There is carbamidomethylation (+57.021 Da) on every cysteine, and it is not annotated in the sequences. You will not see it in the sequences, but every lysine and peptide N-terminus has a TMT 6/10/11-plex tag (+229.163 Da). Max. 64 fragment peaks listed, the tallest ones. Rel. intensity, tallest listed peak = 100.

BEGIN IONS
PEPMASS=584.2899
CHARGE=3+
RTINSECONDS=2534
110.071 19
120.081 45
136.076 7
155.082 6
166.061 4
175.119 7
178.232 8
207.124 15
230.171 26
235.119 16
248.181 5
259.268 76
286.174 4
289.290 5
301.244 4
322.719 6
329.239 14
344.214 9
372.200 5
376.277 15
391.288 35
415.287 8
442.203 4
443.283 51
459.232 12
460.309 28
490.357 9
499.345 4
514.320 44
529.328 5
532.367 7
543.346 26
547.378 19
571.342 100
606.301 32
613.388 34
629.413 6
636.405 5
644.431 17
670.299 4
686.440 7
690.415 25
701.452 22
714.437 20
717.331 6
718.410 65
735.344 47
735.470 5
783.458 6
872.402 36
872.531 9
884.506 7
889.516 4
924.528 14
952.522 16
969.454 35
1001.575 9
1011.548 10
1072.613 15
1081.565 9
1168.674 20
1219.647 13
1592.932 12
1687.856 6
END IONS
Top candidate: VNQFPHEFSGGM[+15.9949]R (confidence 0.99)
PTMs: oxidation on M12
Error: +1.1 ppm
Matched intensity: 52%
Cleavages seen: 7 of 12
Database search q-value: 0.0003
From protein: Oligopeptide transport ATP-binding protein OppD (oppD, P24136)
Protein positions: 152-164
Observed mass: 1749.848 Da
Peak annotations: b3 (571.342), b4 (718.410), b2 (443.283), y7-CH4SO (735.344), imm F (120.081), y8-CH4SO (872.402), y9-CH4SO (969.454), y6-CH4SO (606.301), intact tag (230.171), a3 (543.346), a4 (690.415), imm H (110.071), b6 (952.522), b1 (329.239), a6 (924.528), y5-CH4SO (459.232), b7 (1081.565), a2 (415.287), y1 (175.119), y4-CH4SO (372.200), a1 (301.244), y6 (670.299)

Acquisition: The analysed material came from Bacillus subtilis PY79. The sample: strain: PY79; material: mature spores; extract: high pH reversed-phase peptide fraction; fraction: 5. The protease used was trypsin. Instrument: Orbitrap Fusion.